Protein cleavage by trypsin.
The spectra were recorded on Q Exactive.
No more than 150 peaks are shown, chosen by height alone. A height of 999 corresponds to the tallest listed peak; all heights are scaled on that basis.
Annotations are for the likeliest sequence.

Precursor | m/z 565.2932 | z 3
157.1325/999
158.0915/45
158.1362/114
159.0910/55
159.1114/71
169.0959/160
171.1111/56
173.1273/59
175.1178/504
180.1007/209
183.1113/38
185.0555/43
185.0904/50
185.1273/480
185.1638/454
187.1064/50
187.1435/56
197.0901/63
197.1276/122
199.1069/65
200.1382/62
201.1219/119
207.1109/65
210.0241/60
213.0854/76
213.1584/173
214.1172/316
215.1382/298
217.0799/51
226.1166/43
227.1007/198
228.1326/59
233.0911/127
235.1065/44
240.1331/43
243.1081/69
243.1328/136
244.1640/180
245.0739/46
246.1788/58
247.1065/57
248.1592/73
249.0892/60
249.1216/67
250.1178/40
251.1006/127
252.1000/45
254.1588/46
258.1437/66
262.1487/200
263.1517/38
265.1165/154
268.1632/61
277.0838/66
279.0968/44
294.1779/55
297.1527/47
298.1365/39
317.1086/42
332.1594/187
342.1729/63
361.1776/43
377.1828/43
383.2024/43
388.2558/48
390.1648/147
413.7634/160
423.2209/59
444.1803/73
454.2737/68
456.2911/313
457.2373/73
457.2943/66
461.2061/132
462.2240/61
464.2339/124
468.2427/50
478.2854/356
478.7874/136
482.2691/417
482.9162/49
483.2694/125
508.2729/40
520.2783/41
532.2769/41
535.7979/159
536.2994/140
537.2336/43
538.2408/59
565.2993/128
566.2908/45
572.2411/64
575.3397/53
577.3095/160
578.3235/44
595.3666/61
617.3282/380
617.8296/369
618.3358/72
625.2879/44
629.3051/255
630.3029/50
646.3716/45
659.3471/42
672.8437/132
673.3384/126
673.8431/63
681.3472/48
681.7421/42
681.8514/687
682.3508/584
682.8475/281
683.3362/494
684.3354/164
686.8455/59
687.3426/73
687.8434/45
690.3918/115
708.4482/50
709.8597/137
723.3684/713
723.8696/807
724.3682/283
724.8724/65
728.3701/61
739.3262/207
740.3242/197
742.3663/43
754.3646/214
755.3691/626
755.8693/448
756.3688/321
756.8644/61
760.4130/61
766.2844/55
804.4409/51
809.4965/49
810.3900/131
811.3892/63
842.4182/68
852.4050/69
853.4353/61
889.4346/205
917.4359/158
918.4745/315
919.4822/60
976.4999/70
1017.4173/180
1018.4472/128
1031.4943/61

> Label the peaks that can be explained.
157.1325 [a2] | 158.0915 [y1-17] | 158.1362 [a2 13C] | 175.1178 [y1] | 185.1273 [b2] | 268.1632 [b3-64] | 332.1594 [b3] | 390.1648 [internal LM(+15.99)E] | 413.7634 [y7(2+)] | 456.2911 [y4] | 457.2943 [y4 13C] | 461.2061 [b4] | 478.2854 [y8(2+)] | 478.7874 [y8(2+) 13C] | 535.7979 [y9(2+)] | 536.2994 [y9(2+) 13C] | 595.3666 [y5-17] | 617.3282 [y10(2+)] | 617.8296 [y10(2+) 13C] | 618.3358 [y10(2+) 13C2] | 672.8437 [y11-18(2+)] | 681.8514 [y11(2+)] | 682.3508 [y11(2+) 13C] | 682.8475 [y11(2+) 13C2] | 708.4482 [y6-17] | 723.3684 [y12-64(2+)] | 723.8696 [y12-64(2+) 13C] | 724.3682 [y12-64(2+) 13C2] | 724.8724 [y12-64(2+) 13C3] | 755.3691 [y12(2+)] | 755.8693 [y12(2+) 13C] | 756.3688 [y12(2+) 13C2] | 756.8644 [y12(2+) 13C3] | 809.4965 [y7-17]

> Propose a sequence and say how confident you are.
1) ALM(+15.99)EYDETLRPALR - confident, 99%

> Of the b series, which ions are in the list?
b2, b3 and b4.

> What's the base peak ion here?
m/z 157.1325 represents a2, namely the first 2 residues (AL), charge 1+, minus CO.